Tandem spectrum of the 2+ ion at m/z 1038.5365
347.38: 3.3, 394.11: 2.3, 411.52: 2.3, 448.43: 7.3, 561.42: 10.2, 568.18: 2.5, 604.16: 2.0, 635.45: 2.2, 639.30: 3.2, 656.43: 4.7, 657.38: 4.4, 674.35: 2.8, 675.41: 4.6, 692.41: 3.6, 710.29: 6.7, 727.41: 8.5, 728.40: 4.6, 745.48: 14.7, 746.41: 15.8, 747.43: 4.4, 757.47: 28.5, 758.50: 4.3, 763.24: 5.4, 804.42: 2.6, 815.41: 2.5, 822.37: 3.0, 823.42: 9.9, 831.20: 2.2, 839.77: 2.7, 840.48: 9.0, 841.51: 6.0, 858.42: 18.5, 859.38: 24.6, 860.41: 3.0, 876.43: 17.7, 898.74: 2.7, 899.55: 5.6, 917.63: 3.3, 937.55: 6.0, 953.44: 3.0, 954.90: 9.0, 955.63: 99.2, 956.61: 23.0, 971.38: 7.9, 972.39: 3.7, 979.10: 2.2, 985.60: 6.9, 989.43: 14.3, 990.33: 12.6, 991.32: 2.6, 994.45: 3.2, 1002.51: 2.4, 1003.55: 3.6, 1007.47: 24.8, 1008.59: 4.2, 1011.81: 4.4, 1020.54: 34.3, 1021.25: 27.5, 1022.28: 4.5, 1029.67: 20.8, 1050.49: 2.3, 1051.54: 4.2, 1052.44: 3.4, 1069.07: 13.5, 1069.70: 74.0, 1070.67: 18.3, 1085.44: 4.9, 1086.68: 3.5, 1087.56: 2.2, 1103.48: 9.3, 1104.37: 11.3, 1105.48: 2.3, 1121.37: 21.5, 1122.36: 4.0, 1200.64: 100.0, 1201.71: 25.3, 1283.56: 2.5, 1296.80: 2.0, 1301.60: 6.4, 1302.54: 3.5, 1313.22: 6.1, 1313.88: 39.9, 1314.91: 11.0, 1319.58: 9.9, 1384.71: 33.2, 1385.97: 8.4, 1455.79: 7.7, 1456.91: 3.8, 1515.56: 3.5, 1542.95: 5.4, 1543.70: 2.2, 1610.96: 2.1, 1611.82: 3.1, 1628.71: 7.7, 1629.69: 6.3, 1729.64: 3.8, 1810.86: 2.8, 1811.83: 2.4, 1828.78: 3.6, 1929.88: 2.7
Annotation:
  347.38 y3
  448.43 y4
  561.42 y5
  757.47 y7
  955.63 y9
  1069.70 y10
  1200.64 y11
  1313.88 y12
  1384.71 y13
  1455.79 y14
  1542.95 y15
  692.41 b8
  876.43 b10
  1007.47 b11
  1121.37 b12
  1319.58 b14
  1515.56 b16
  1628.71 b17
  1828.78 b19
  840.48 y8-18
  1051.54 y10-18
  1296.80 y12-17
  604.16 b7-17
  674.35 b8-18
  675.41 b8-17
  745.48 b9-18
  746.41 b9-17
  989.43 b11-18
  1103.48 b12-18
  1104.37 b12-17
  1301.60 b14-18
  1810.86 b19-18
  858.42 y8 or b10-18
  859.38 b10-17 or y17(2+)
  1029.67 precursor-18(2+)
  747.43 b9-17 M+1
  758.50 y7 M+1
  956.61 y9 M+1
  1008.59 b11 M+1
  1052.44 y10-18 M+1
  1070.67 y10 M+1
  1105.48 b12-17 M+1
  1122.36 b12 M+1
  1201.71 y11 M+1
  1314.91 y12 M+1
  1456.91 y14 M+1
  1629.69 b17 M+1
Best hit: QGSSSSSAAIMNPTPVLTVTK - 99%
Modified residues: none | Precursor mass error: +0.8 ppm | Backbone bonds with an ion: 12 of 20 | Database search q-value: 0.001 | Protein's organism: Saccharomyces cerevisiae

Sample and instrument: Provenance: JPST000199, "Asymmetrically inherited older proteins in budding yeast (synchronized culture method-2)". The origin of the sample is Saccharomyces cerevisiae. Sample conditions: run type: fraction series; material: daughter cells; time: one synchronized cell cycle from virgin G1 cells; fraction: 21. Digestion enzyme: trypsin. Acquired on LTQ Orbitrap. The fragment scans are low resolution (about ±0.5 m/z).